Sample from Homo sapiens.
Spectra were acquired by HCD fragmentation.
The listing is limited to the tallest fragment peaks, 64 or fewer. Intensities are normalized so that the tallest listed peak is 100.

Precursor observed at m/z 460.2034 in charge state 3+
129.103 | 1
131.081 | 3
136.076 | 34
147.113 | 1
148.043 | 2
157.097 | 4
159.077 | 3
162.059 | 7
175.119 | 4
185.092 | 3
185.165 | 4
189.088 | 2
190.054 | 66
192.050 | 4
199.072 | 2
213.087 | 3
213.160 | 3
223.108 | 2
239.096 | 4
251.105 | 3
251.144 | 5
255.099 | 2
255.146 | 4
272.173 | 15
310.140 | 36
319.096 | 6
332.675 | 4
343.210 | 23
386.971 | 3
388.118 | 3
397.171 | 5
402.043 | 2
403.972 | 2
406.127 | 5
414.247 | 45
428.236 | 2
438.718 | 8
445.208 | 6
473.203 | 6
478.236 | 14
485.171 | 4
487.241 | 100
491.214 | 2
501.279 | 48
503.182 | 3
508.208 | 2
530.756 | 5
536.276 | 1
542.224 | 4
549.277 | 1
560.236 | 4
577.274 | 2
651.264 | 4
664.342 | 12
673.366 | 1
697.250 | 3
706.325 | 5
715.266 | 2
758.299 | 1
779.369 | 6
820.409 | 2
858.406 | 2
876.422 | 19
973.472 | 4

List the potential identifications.
1) (+42.01)-M(+15.99)ESPPDYSAAPR: 99%

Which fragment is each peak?
mz,ion
131.081,SA-CO internal
136.076,Imm-Y
157.097,SP-CO internal
159.077,SA internal
162.059,a1
175.119,y1
185.092,SP internal
190.054,b1
213.087,PD internal
223.108,YS-CO internal
251.105,YS internal
251.144,y5^2
255.099,b2-CH4SO
255.146,y2-NH3
272.173,y2
310.140,PPD internal
319.096,b2
332.675,y6^2
343.210,y3
388.118,b3-H2O
397.171,SPPD internal
406.127,b3
414.247,y4
438.718,y8^2
473.203,PPDY internal
478.236,y9-H2O^2
485.171,b4-H2O
487.241,y9^2
501.279,y5
503.182,b4
530.756,y10^2
560.236,PPDYS internal
651.264,b6-CH4SO
664.342,y6
697.250,b6-H2O
715.266,b6
779.369,y7
858.406,y8-H2O
876.422,y8
973.472,y9

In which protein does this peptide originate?
Surfactant protein C (SFTPC, P11686), residues 10 to 21.

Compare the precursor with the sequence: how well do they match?
The calculated m/z equals 460.2030; accordingly, the error equals +0.9 ppm.